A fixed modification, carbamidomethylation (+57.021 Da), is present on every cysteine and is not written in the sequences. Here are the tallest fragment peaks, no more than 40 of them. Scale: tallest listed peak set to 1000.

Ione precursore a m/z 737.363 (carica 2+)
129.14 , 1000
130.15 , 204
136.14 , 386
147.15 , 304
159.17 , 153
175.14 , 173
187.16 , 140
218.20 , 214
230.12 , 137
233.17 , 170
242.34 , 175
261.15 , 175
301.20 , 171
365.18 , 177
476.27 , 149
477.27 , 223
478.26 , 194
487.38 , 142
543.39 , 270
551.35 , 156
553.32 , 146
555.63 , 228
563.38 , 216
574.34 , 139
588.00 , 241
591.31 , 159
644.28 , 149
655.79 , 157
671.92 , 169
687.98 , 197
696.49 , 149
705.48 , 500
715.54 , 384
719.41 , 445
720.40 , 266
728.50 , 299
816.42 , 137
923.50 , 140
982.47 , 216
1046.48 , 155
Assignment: VSLKDDHQWM(+15.99)AK
Confidence: 99%
Next best: n/a
Mods: oxidation on M10
Chemical formula: C64H100N18O20S
Monoisotopic mass: 1472.7082 Da
Cleavages seen: 10 of 11
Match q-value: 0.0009
Precursor neutral mass: 1472.711 Da
Order not fixed by the main ion series: H7-Q8
Ion assignments: 147.15 = y1 | 218.20 = y2 | 365.18 = y3 | 551.35 = y4 | 816.42 = y6 | 1046.48 = y8 | 588.00 = y9++ | 644.28 = y10++ | 687.98 = y11++ | 187.16 = b2 | 543.39 = b5 | 923.50 = b8 | 129.14 = y1-H2O | 728.50 = p-H2O++

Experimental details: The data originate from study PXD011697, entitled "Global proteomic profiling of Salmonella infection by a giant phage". Proteins were cut into peptides with trypsin. Acquired on Orbitrap Fusion Lumos. Expect fragment mass errors of up to 0.5 m/z.